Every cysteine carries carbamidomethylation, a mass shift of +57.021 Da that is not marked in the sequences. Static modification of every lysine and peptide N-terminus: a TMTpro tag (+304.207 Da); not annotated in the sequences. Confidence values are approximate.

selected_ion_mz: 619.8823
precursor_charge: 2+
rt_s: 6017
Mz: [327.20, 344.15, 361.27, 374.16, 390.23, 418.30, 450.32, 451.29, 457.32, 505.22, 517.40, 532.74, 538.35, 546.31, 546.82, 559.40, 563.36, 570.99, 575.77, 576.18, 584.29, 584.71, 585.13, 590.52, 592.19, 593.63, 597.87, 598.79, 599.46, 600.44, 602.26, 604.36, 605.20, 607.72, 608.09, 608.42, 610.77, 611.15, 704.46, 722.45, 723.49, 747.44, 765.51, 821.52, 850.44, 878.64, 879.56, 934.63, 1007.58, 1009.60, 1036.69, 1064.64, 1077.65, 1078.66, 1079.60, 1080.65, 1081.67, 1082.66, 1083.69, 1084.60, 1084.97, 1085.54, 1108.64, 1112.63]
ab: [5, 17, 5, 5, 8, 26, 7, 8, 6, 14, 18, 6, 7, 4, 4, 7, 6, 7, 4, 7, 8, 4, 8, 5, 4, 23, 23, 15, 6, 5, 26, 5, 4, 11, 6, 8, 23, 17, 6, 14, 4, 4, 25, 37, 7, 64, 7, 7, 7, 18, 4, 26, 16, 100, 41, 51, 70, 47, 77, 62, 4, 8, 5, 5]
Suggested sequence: LVTFLWR [secure]
PTMs: only the fixed ones | Formula: C55[13C]7H96N12[15N]2O12 | Theoretical neutral mass: 1237.7508 Da | Error: -0.6 ppm | Matched intensity: 27% | Backbone bonds with an ion: 5 of 6 | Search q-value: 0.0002 | Measured neutral mass: 1237.750 Da | Residues whose order the peaks leave open: T3-F4
Ions assigned: y2-NH3+ 344.15, y2+ 361.27, b1+ 418.30, y3-NH3+ 457.32, b2+ 517.40, a3+ 590.52, y4-NH3+ 604.36, prec-H2O++ 610.77, y5-H2O+ 704.46, y5+ 722.45, y5+ 13C 723.49, b4-H2O+ 747.44, b4+ 765.51, y6+ 821.52, b5+ 878.64, b5+ 13C 879.56, a6+ 1036.69, b6+ 1064.64

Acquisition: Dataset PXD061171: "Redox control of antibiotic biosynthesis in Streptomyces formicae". The sample was taken from Streptomyces formicae. Sample details: material: whole-cell biomass; medium: SFM agar; time: 5 days growth. Peptides were produced with trypsin as the protease. Instrument and fragmentation method: Orbitrap Eclipse, CID. MS2 resolution: low (0.5 m/z tolerance).